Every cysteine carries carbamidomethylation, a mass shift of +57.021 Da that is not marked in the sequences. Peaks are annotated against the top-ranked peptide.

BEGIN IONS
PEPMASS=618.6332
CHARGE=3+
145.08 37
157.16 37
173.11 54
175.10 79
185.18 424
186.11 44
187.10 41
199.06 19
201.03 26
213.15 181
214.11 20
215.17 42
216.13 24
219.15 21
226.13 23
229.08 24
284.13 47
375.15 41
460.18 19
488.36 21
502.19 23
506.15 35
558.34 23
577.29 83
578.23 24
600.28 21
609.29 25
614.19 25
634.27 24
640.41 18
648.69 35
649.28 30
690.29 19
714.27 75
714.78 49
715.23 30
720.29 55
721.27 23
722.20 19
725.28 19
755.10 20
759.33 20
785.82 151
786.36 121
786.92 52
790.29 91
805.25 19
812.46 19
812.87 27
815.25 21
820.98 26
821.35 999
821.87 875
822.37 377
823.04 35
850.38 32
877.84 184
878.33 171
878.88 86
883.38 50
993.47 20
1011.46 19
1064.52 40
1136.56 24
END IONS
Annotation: y(1)-H2O 157.16; y(1) 175.10; a(2) 185.18; b(2) 213.15; b(3) 284.13; y(3) 375.15; b(5) 558.34; y(5) 577.29; y(5) M+1 578.23; y(10)^2 648.69; y(6) 720.29; y(6) M+1 721.27; y(12)^2 785.82; y(13)^2 821.35; y(14)^2 877.84; y(7) 883.38; y(8) 1011.46
Potential peptides: {"VLAE(me)MREQYE(me)AMAER": 0.55, "VLAEMRE(me)QYE(me)AMAER": 0.15, "VLAEMR(me)EQYE(me)AMAER": 0.15}
The doubt is over which residue is modified.
Source protein: Keratin, type I cytoskeletal 13 (KRT13, P13646)
Location: 273-287
Species: Homo sapiens

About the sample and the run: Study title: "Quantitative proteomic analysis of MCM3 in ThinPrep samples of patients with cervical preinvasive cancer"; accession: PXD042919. Derived from Homo sapiens. Conditions of this sample: material: cervical cytology cells (ThinPrep liquid-based sample); method: Orbitrap Fusion Lumos, DDA. Proteolysis: trypsin. MS2 resolution: low (0.5 m/z tolerance).